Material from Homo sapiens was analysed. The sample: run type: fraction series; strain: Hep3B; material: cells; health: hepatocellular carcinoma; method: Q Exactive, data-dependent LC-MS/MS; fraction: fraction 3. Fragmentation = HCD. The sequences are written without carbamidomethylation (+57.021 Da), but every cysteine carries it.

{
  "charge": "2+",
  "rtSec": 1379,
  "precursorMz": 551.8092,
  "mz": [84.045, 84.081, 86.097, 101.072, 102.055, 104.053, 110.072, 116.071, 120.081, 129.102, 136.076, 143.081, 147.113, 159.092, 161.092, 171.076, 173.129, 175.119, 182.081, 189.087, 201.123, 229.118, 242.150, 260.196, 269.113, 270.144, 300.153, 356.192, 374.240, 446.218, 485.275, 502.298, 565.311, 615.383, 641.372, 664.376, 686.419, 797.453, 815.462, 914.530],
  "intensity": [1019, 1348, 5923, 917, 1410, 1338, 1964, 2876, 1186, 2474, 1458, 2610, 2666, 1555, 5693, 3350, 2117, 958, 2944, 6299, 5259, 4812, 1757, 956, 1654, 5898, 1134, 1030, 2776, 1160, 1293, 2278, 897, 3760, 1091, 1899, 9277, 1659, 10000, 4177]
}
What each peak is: y1 at 147.11, y2 at 260.20, y3 at 374.24, y4 at 502.30, y5 at 615.38, y6 at 686.42, y7 at 815.46, y8 at 914.53, b2 at 189.09, y1-18 at 129.10, y4-17 at 485.28, y7-18 at 797.45, b2-18 at 171.08, b3-18 at 270.14, a2 at 161.09, int. TV-28 at 173.13, int. TV at 201.12, int. VE at 229.12, int. LQ at 242.15, int. VEA at 300.15, int. LQN at 356.19, E-18 immonium at 84.05, K-17 immonium at 84.08, L/I immonium at 86.10, Q immonium at 101.07, E immonium at 102.06
Best match: STVEALQNLK
Reliability: 99%
Modifications: none | Chemical formula: C47H83N13O17 | Calculated mass: 1101.6030 Da | Source protein: Acidic leucine-rich nuclear phosphoprotein 32 family member E (ANP32E, Q9BTT0) | Organism: Homo sapiens | Observed mass: 1101.604 Da